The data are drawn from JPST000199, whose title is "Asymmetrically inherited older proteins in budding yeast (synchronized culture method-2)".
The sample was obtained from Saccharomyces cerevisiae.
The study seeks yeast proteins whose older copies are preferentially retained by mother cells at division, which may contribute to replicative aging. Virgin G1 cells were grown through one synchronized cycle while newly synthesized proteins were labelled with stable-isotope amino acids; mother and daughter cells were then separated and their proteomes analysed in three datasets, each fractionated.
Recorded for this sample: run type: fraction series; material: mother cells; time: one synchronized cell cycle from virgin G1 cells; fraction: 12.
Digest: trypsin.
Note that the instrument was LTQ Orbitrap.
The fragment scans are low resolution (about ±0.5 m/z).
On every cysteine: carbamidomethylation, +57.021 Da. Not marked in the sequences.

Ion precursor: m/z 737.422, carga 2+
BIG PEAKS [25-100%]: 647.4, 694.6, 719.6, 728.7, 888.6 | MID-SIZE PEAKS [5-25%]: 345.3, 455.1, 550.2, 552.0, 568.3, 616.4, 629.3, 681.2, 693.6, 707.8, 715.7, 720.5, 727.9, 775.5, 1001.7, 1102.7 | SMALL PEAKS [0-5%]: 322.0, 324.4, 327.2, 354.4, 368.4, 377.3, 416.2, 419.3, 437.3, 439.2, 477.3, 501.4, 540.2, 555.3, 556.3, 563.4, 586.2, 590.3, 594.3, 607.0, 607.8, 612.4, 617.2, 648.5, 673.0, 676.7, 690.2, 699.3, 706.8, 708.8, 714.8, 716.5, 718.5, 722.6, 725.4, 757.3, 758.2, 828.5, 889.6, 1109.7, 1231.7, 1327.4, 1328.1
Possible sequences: {"EIETIIKPQFQK": "99%"}
Modifications: none
Molecular formula: C68H112N16O20
Matched intensity: 53%
Bond coverage: 6 of 11
From protein: DNA primase large subunit (PRI2, P20457)
Location: 101-112
Species: Saccharomyces cerevisiae
Precursor neutral mass: 1472.829 Da
Assignments:
y_5	647.4
y_6	775.5
y_7	888.6
y_8	1001.7
y_8++	501.4
y_9	1102.7
y_9++	552.0
y_10	1231.7
y_10++	616.4
b_5	586.2
b_6	699.3
y_5-H2O	629.3
b_5-H2O	568.3
prec-H2O++	728.7
y_5 M+1	648.5
y_7 M+1	889.6